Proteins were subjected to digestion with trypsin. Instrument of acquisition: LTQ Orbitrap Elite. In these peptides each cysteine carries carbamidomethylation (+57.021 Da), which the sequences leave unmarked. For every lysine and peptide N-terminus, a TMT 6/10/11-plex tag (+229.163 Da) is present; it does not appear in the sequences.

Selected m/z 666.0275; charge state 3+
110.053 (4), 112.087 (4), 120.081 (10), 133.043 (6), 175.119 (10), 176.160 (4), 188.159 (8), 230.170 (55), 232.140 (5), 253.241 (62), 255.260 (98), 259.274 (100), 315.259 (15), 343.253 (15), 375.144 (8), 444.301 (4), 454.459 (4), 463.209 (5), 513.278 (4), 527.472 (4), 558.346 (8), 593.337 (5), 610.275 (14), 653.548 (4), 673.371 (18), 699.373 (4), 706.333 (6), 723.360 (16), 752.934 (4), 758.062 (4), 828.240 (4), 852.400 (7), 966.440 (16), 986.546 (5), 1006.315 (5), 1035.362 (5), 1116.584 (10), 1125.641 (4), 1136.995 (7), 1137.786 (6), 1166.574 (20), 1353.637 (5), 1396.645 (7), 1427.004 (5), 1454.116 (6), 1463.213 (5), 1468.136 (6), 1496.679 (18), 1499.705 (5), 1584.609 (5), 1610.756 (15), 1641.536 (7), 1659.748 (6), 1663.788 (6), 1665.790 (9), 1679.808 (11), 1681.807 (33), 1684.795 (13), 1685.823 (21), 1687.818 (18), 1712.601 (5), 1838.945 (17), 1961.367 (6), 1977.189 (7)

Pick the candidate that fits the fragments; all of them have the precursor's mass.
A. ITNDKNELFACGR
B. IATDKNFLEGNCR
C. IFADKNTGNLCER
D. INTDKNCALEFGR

(A)

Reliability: 99%
Peak identities: 175.119 is y1; 232.140 is y2; 463.209 is y4; 610.275 is y5; 723.360 is y6; 852.400 is y7; 966.440 is y8; 343.253 is b1; 444.301 is b2; 558.346 is b3; 673.371 is b4; 375.144 is y3-NH3; 706.333 is y6-NH3; 315.259 is a1; 112.087 is imm(R-NH3); 120.081 is imm(F); 133.043 is imm(C(cam)); 230.170 is tag ion